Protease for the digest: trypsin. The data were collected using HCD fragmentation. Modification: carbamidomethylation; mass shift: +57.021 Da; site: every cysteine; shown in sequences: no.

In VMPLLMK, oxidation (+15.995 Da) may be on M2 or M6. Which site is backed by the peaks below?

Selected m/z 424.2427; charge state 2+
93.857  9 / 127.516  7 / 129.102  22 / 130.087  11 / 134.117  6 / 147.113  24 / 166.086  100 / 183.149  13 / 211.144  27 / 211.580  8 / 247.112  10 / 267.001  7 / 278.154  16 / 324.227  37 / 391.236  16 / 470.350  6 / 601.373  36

VM[Oxidation]PLLMK, modified at M2. Checked against y2 at 278.154, y3 at 391.236 and y5 at 601.373: M2 fits, no fit for M6.

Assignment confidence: very strong
Explained peaks: 129.102 -> y1-H2O | 130.087 -> y1-NH3 | 147.113 -> y1 | 247.112 -> b2 | 278.154 -> y2 | 324.227 -> int(PLL) | 391.236 -> y3 | 601.373 -> y5